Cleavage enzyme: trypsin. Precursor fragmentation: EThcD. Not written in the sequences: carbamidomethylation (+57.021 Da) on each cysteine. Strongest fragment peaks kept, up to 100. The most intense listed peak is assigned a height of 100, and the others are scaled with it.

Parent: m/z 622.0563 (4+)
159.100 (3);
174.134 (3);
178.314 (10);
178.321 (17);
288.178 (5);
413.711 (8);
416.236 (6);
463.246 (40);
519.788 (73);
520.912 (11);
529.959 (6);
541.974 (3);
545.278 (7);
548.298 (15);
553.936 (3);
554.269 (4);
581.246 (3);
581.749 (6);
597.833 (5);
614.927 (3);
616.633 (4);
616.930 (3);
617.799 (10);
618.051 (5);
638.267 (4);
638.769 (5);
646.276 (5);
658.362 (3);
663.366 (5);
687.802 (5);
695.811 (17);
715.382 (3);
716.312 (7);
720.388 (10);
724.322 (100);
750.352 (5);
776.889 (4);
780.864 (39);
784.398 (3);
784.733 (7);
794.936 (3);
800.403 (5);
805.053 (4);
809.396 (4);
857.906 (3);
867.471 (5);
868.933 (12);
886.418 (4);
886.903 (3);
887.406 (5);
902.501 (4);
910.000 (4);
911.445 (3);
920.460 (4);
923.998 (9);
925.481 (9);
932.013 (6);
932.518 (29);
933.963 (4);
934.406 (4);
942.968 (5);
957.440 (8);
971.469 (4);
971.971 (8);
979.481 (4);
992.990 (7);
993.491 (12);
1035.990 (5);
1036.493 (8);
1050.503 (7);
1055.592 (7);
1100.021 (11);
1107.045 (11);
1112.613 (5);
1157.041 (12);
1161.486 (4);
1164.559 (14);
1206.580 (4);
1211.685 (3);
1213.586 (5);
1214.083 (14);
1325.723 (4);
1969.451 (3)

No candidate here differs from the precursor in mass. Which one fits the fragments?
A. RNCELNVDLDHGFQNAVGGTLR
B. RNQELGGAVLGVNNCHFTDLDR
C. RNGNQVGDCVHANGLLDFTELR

B, RNQELGGAVLGVNNCHFTDLDR.

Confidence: near certain, 99%
Peak identities: {"646.276": "y10(2+)", "695.811": "y11(2+)", "724.322": "y12(2+)", "780.864": "y13(2+)", "520.912": "y13(3+)", "553.936": "y14(3+)", "979.481": "y18(2+)", "159.100": "z1", "750.352": "z6", "887.406": "z7", "1161.486": "z9", "581.246": "z9(2+)", "638.267": "z10(2+)", "687.802": "z11(2+)", "716.312": "z12(2+)", "857.906": "z15(2+)", "886.418": "z16(2+)", "971.469": "z18(2+)", "1035.990": "z19(2+)", "1100.021": "z20(2+)", "1157.041": "z21(2+)", "413.711": "b8(2+)", "925.481": "b9", "463.246": "b9(2+)", "519.788": "b10(2+)", "548.298": "b11(2+)", "597.833": "b12(2+)", "174.134": "c1", "288.178": "c2", "416.236": "c3", "545.278": "c4", "658.362": "c5", "715.382": "c6", "1055.592": "c10", "1112.613": "c11", "1211.685": "c12", "1325.723": "c13", "663.366": "c13(2+)", "720.388": "c14(2+)", "800.403": "c15(2+)", "868.933": "c16(2+)", "992.990": "c18(2+)", "1050.503": "c19(2+)", "1107.045": "c20(2+)", "1164.559": "c21(2+)", "809.396": "b8-NH3", "617.799": "precursor-NH3(4+)", "554.269": "y14(3+) 13C", "618.051": "precursor-NH3(4+) 13C", "638.769": "z10(2+) 13C", "971.971": "z18(2+) 13C", "993.491": "c18(2+) 13C", "1036.493": "z19(2+) 13C"}